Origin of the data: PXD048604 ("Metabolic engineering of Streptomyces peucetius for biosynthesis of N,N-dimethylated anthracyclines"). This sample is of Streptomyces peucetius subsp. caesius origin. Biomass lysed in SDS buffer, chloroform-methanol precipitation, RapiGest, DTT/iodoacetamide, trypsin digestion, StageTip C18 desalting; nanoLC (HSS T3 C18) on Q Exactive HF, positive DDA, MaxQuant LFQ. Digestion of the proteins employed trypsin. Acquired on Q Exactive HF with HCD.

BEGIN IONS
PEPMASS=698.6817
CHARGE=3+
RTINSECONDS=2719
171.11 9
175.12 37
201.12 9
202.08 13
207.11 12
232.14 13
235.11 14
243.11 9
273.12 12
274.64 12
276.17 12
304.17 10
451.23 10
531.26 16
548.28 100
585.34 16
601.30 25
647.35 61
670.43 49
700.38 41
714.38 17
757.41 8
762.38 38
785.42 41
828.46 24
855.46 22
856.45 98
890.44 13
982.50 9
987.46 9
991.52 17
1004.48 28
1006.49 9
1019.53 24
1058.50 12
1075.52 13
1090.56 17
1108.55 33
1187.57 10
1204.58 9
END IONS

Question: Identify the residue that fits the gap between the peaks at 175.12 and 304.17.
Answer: For a gap of 129.05, the match is glutamate (E), with residue mass 129.04.

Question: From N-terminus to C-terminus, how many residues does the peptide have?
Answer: Number of residues: 18.

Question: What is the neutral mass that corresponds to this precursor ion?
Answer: The calculation (m/z − 1.00728) × 3 returns 2093.023 Da.

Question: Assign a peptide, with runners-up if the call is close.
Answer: VRETDLAAYANQDVPFER - 99%

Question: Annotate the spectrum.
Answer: y1 175.12; internal AY-28 207.11; internal AY 235.11; internal NQ 243.11; y4(2+) 274.64; y2 304.17; y3 451.23; y4-17 531.26; y4 548.28; b5 601.30; y5 647.35; b6 714.38; y6 762.38; b7 785.42; a8 828.46; b8 856.45; y7 890.44; y8-17 987.46; a9 991.52; y8 1004.48; b9 1019.53; y9-17 1058.50; y9 1075.52; b10 1090.56; b11-17 1187.57; b11 1204.58

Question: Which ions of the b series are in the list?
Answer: b5, b6, b7, b8, b9, b10 and b11.

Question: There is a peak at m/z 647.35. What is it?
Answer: The annotation at m/z 647.35 is y5, which stands for the last 5 residues (VPFER), charge 1+.